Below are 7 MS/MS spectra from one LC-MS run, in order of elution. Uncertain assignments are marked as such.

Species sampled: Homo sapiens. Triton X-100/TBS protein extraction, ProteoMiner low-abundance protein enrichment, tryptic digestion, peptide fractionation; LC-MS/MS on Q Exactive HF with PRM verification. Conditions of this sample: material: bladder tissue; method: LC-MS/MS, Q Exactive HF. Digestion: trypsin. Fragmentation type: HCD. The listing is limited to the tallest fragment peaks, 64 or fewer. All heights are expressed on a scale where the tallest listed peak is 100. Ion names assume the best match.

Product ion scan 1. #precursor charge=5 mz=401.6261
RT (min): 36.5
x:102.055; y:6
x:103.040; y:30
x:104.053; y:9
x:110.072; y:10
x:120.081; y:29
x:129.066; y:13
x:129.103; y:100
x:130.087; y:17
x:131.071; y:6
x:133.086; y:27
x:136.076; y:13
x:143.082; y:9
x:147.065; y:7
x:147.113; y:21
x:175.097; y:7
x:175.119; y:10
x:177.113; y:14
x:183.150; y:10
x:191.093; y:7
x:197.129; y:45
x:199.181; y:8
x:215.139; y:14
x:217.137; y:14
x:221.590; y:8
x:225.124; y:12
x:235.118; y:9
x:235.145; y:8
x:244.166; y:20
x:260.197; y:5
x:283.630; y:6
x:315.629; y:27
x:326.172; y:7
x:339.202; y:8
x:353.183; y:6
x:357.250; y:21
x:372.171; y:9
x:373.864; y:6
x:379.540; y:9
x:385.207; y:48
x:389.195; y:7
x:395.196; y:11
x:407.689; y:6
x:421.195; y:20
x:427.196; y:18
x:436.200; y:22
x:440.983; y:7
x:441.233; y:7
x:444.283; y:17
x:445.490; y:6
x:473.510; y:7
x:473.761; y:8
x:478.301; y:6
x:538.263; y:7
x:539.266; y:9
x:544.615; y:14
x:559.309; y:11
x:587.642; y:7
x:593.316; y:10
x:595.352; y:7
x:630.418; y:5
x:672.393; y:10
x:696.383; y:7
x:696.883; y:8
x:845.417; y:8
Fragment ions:
  129.103 y1-H2O+
  120.081 immonium F
  147.113 y1+
  357.250 y3+
  130.087 y1-NH3+
  593.316 y15+++
  199.181 a2+
  696.883 y12++ iso1
  696.383 y12++
  595.352 y10++
  102.055 immonium E
  478.301 y8++
  260.197 y2+
Rank 1: IIKEESDSFKENVKPIK
How sure: 90%
Other candidates: n/a
Bonds covered: 7 of 16
Observed mass: 2003.094 Da
Stretches of unproven order: K3-E5, S6-D7, S8-F9, K10-K14

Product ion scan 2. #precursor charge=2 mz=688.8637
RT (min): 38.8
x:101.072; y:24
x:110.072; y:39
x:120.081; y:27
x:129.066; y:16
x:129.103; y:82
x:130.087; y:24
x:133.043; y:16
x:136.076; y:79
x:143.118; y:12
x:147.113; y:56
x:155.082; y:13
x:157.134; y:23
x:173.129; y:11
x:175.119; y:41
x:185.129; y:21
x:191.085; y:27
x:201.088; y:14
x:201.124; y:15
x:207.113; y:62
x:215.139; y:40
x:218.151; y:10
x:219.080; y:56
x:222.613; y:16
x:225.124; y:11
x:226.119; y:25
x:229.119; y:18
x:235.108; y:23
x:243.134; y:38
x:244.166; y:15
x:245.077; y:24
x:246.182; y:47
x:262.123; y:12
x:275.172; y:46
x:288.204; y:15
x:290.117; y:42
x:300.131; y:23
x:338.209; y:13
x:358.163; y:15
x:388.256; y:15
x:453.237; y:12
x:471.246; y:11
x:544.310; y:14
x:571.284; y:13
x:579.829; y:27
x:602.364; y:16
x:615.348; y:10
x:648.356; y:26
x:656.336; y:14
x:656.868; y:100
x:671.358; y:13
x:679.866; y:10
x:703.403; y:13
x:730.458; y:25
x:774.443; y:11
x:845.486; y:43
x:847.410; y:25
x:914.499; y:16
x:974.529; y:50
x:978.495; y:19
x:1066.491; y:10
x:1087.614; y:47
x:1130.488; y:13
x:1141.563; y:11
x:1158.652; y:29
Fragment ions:
  656.868 p-CH4SO++
  219.080 b2+
  974.529 y8+
  1087.614 y9+
  845.486 y7+
  290.117 b3+
  175.119 y1+
  1158.652 y10+
  579.829 y10++
  191.085 a2+
  226.119 b3-CH4SO+
  730.458 y6+
  602.364 y5+
  288.204 y2+
  358.163 int. LED
  544.310 y9++
  155.082 b2-CH4SO+
  262.123 a3+
  615.348 y11++
  679.866 p-H2O++
Rank 1: M[Oxidation]AALEDKNSLLR
How sure: 99%
Other candidates: n/a
Bonds covered: 9 of 11
Observed mass: 1375.713 Da
Stretches of unproven order: N8-L10

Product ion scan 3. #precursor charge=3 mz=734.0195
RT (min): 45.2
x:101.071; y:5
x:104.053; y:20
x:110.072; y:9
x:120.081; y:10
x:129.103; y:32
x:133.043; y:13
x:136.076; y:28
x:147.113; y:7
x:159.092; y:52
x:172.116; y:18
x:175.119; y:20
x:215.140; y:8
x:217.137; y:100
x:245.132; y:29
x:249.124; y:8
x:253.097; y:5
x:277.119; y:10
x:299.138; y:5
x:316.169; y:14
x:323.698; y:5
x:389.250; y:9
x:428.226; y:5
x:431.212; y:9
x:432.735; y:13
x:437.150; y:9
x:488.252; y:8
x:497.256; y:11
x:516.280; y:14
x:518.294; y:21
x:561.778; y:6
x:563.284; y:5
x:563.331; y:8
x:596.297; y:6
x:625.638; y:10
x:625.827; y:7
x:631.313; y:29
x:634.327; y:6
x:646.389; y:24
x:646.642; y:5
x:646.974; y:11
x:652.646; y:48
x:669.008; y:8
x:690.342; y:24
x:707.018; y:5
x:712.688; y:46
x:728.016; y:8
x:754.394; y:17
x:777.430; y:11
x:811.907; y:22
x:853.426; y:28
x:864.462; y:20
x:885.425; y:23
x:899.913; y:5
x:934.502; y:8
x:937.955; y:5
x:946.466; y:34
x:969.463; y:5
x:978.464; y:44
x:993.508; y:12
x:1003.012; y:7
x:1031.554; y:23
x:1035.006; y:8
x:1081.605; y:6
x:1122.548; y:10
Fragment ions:
  217.137 a2+
  159.092 immonium W
  652.646 y15+++
  712.688 p-CH4SO+++
  978.464 y15++
  946.466 y15-CH4SO++
  245.132 b2+
  853.426 y14-CH4SO++
  646.389 y5+
  690.342 y11++
  885.425 y14++
  811.907 y13++
  518.294 y4+
  175.119 y1+
  864.462 y7+
  104.053 immonium M
  754.394 y12++
  432.735 y7++
  993.508 y8+
  777.430 y6+
  497.256 y8++
  1122.548 y9+
  431.212 b3+
  389.250 y3+
  728.016 p-H2O+++
  215.140 int. TL
  488.252 y8-H2O++
  1035.006 y16++
  1003.012 y16-CH4SO++
  625.827 y10++
  561.778 y9++
  323.698 y5++
  969.463 y15-H2O++
Rank 1: MLWM[Oxidation]DKEKEESMKETLR
How sure: 99%
Other candidates: n/a
Bonds covered: 15 of 16
Observed mass: 2199.037 Da
Stretches of unproven order: T15-L16

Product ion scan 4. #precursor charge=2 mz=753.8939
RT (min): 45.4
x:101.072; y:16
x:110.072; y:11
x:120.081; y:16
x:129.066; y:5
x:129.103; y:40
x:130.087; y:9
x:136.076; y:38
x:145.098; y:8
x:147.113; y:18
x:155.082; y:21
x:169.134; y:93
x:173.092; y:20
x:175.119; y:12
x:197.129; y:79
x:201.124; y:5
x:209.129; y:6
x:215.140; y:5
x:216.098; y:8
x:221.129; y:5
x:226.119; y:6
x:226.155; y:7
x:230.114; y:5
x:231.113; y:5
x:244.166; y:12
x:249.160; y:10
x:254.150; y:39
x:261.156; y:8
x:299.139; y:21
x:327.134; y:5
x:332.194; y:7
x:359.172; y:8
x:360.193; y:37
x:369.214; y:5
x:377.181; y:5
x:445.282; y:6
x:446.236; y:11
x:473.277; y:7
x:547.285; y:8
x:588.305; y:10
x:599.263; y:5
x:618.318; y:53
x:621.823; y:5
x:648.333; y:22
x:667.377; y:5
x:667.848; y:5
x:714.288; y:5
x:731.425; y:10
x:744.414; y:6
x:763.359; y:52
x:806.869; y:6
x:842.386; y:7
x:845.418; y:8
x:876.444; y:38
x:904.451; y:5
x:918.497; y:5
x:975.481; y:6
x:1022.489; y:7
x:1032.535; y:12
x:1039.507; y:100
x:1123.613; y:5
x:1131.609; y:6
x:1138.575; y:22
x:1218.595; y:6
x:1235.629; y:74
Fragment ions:
  1039.507 y9+
  169.134 int. VP-CO
  197.129 int. VP
  1235.629 y11+
  618.318 y11++
  763.359 y7+
  129.103 y1-H2O+
  254.150 b3-H2O+
  876.444 y8+
  136.076 immonium Y
  360.193 int. PVY
  648.333 y6+
  1138.575 y10+
  155.082 b2-H2O+
  173.092 b2+
  147.113 y1+
  244.166 a3+
  446.236 y4+
  588.305 int. PVYIN[Deamidated]
  130.087 y1-NH3+
  261.156 y2+
  216.098 int. TN
  547.285 y5+
  145.098 a2+
  473.277 int. PVYI
  332.194 y3+
  1022.489 y9-NH3+
  1218.595 y11-NH3+
  369.214 b4+
  667.848 y12++
  201.124 int. TV
Rank 1: ATVPVYIN[Deamidated]TTNANK
How sure: 99%
Other candidates: n/a
Bonds covered: 12 of 13
Observed mass: 1505.773 Da
Stretches of unproven order: A1-T2

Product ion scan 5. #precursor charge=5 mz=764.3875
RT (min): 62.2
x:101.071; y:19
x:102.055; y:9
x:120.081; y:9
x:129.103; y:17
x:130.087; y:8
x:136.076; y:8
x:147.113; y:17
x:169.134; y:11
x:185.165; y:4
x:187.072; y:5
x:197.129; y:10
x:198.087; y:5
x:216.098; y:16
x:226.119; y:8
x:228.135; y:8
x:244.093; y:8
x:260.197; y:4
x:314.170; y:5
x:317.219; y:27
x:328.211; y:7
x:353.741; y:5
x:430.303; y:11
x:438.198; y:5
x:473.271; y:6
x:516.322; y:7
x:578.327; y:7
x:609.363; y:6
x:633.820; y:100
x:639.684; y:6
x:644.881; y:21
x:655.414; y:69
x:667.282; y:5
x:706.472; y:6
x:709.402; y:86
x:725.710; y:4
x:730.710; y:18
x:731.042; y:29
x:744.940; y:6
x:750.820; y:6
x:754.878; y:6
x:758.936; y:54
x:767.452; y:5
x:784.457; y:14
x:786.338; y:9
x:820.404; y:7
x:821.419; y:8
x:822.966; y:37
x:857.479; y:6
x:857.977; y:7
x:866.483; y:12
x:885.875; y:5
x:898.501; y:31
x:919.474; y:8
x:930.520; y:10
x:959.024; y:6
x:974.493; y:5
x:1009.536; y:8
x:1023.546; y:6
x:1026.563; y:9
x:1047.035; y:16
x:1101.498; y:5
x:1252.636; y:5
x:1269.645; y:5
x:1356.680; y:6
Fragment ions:
  709.402 b12++
  655.414 y6+
  758.936 b13++
  822.966 b14++
  898.501 y8+
  317.219 y3+
  644.881 b11++
  101.071 immonium Q
  129.103 y1-H2O+
  147.113 y1+
  216.098 int. QS
  784.457 y7+
  866.483 b15++
  430.303 y4+
  169.134 int. PV-CO
  930.520 b16++
  197.129 int. PV
  1026.563 y9+
  102.055 immonium E
  130.087 y1-NH3+
  244.093 int. DQ
  228.135 int. VQ
  226.119 int. PQ
  1009.536 y9-NH3+
  328.211 y6++
  857.977 b15-H2O++ iso1
  516.322 b9++
  639.684 b17+++
  1356.680 y12+
  706.472 b6+
  609.363 b10++
  1023.546 b18++
  857.479 b15-H2O++
  959.024 b17++
  473.271 b12+++
  187.072 int. GE
  198.087 int. QS-H2O
  1269.645 y11+
  353.741 b6++
  260.197 y2+
  725.710 b19+++
Rank 1: KRKPPVPLDWAEVQSQGEETNASDQQNEPQLGLK selected as M+1
How sure: 55%
Other candidates: KRKPPVPLDWAEVQSQGEETN[Deamidated]ASDQQNEPQLGLK (35%)
Observed mass: 3816.901 Da (M+1 peak)

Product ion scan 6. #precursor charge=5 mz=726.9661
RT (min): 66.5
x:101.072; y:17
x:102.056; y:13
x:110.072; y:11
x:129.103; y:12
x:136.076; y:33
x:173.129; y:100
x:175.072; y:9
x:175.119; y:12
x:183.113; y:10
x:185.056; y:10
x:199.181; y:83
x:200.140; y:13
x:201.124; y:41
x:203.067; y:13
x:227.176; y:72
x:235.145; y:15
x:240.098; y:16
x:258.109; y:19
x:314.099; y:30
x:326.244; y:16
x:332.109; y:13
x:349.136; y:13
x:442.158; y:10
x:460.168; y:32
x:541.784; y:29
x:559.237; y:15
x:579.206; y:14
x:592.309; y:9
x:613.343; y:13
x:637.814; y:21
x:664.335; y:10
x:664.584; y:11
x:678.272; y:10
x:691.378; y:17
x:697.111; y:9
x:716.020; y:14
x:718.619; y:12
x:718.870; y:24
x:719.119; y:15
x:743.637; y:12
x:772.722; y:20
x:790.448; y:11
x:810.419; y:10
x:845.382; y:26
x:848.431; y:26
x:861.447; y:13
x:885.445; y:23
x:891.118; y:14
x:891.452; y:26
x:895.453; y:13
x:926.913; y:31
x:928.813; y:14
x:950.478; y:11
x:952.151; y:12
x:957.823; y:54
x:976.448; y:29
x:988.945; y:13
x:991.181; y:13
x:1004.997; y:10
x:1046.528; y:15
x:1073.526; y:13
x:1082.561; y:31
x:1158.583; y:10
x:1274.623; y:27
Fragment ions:
  957.823 y26+++
  136.076 immonium Y
  460.168 b4+
  1082.561 y9+
  314.099 b3-H2O+
  541.784 y9++
  1274.623 b24++
  848.431 y23+++
  891.452 y24+++ iso1
  772.722 y21+++
  101.072 immonium Q
  559.237 b5+
  716.020 y19+++
  928.813 y25+++
  891.118 y24+++
  332.109 b3+
  102.056 immonium E
  613.343 y5+
  203.067 b2+
  1073.526 y19++
  175.119 y1+
  110.072 immonium H
  810.419 y22+++
  442.158 b4-H2O+
  185.056 b2-H2O+
  1158.583 y21++
  1004.997 y18++
  175.072 a2+
Rank 1: DSEQVTVSLQNLGIHAGAYHANLEPEDKTTVHR selected as M+1
How sure: 90%
Other candidates: n/a
Bonds covered: 15 of 32
Observed mass: 3629.794 Da (M+1 peak)
Stretches of unproven order: D1-S2, T6-V7, G13-I14, A16-E24, P25-K28, T29-H32

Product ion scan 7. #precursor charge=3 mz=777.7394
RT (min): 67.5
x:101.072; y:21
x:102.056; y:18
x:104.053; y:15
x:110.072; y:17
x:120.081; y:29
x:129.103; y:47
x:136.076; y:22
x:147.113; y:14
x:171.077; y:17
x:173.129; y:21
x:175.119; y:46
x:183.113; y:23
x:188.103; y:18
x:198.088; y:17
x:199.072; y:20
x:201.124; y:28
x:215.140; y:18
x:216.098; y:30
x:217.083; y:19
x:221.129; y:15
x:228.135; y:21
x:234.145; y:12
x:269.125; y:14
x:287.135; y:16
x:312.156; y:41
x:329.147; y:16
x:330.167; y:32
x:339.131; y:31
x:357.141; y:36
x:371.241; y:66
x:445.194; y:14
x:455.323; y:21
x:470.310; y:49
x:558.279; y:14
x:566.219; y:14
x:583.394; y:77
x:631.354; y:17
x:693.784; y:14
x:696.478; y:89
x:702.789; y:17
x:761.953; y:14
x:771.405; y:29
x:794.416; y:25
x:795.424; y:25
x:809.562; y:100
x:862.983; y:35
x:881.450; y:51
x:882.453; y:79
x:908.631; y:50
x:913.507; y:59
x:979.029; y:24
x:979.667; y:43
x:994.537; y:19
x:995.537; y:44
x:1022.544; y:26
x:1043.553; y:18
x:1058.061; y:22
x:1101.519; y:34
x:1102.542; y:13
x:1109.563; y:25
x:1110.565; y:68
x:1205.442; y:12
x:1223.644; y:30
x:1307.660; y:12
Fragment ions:
  809.562 y7+
  696.478 y6+
  583.394 y5+
  371.241 y3+
  913.507 y17++
  908.631 y8+
  470.310 y4+
  175.119 y1+
  979.667 y9+
  357.141 b4-NH3+
  862.983 y16++
  216.098 b2+
  771.405 p-H2O+++
  1022.544 y19++
  979.029 y18++
  1058.061 y20++
  101.072 a1+
  199.072 b2-NH3+
  188.103 a2+
  198.088 b2-H2O+
  702.789 b14-H2O++
  287.135 b3+
  104.053 immonium M
  761.953 y14++
  269.125 b3-H2O+
  1205.442 b12-H2O+
Rank 1: QSASMTSDNADDKAVIILVPVR selected as M+1
How sure: 90%
Other candidates: n/a
Bonds covered: 14 of 21
Observed mass: 2330.196 Da (M+1 peak)
Stretches of unproven order: Q1-S2, S7-D8, N9-K13, P20-V21